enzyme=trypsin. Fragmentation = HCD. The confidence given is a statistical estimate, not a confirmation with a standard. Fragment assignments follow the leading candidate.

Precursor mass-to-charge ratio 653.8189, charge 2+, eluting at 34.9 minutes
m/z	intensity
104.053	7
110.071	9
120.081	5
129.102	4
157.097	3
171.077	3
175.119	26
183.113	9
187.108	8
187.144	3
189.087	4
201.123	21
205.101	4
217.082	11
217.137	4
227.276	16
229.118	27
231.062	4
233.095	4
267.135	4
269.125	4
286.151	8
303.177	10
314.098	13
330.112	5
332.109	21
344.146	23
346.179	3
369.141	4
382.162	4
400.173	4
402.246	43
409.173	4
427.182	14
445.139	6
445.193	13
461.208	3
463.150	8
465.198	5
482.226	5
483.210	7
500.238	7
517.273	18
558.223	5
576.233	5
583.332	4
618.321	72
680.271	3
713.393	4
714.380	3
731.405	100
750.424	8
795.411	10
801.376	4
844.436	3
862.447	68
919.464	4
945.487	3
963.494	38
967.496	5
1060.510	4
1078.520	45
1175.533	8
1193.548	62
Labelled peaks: imm. M at 104.053 | y1 at 175.119 | internal DT-CO at 189.087 | a2 at 201.123 | internal TM-CO at 205.101 | internal DT at 217.082 | b2 at 229.118 | internal DD at 231.062 | internal TM at 233.095 | y2-NH3 at 286.151 | y2 at 303.177 | internal DDT-H2O at 314.098 | internal DDT at 332.109 | b3 at 344.146 | internal TML at 346.179 | y3 at 402.246 | b4-H2O at 427.182 | b4 at 445.193 | internal DTML at 461.208 | internal DDTM at 463.150 | y4 at 517.273 | b5-H2O at 558.223 | b5 at 576.233 | y5 at 618.321 | y6-H2O at 713.393 | y6-NH3 at 714.380 | y6 at 731.405 | y7-H2O at 844.436 | y7 at 862.447 | y8-H2O at 945.487 | y8 at 963.494 | y9-H2O at 1060.510 | y9 at 1078.520 | y10-H2O at 1175.533 | y10 at 1193.548
Best candidate: IDDTMLTDVQR
Certainty: high
Calculated mass: 1305.6235 Da
Mass error: -0.2 ppm
Explained intensity: 81%
Backbone bonds with an ion: 10 of 10
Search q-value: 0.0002
Precursor neutral mass: 1305.623 Da
Specificity: one end was not made by the enzyme